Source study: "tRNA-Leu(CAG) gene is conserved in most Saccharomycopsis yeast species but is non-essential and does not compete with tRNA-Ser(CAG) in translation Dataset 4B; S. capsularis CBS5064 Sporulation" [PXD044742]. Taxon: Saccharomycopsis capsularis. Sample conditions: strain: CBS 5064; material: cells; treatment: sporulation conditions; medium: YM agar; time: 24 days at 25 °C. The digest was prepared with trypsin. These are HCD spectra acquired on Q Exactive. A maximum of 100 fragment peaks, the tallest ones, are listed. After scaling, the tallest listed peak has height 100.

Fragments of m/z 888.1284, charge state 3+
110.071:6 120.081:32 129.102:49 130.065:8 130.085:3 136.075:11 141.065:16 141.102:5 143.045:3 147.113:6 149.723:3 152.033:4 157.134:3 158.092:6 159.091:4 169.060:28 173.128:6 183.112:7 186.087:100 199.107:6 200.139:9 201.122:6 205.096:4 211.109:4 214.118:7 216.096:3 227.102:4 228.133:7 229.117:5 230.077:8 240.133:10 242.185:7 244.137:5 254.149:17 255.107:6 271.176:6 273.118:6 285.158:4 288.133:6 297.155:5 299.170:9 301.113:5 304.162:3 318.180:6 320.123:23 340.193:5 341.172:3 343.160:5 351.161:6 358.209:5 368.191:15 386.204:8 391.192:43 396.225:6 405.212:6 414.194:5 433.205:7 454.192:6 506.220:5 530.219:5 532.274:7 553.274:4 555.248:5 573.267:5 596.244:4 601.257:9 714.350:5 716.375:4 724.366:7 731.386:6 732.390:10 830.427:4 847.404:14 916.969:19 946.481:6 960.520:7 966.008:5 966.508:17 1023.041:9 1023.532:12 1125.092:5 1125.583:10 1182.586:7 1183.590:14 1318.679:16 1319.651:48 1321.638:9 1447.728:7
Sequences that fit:
1) ANIDGFLVGGASLKPEFVDIIN(deam)SRE (0.99)
Modified residues: deamidation on N22 | Precursor mass error: -0.6 ppm | Matched intensity: 62% | Bonds covered: 14 of 24 | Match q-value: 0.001 | Protein: Triosephosphate isomerase (DASC09_015520, A0AAV5QHG6) | Residues the ladder does not order: A1-N2, G5-F6, G9-L13, P15-F17, R24-E25
Peak identities:
186.09  b2+
1319.65  y11+
391.19  y3+
120.08  F immonium
169.06  b2-NH3+
320.12  internal DGF
916.97  y17++
966.51  y18++
847.40  y7+
732.39  y6+
200.14  internal NI-CO
601.26  b6-NH3+
299.17  b3+
1023.04  y19++
386.20  a4+
433.21  internal IDGF
183.11  internal SL-H2O
242.19  internal LK
214.12  internal VGG
228.13  internal NI
1182.59  y22++
724.37  y12++
1447.73  y12+
273.12  internal GGAS
454.19  b5-NH3+
318.18  internal GFL
271.18  a3+
201.12  internal SL
731.39  b7+
946.48  y8+
158.09  a2+
173.13  internal SL-CO
199.11  internal PE-CO
414.19  b4+
966.01  b19++
343.16  internal NID
1125.09  y21++
506.22  y4+
244.14  internal SR
714.35  b7-NH3+
229.12  internal ID
205.10  internal GF
830.43  b8+
227.10  internal PE
216.10  internal GAS
304.16  y2+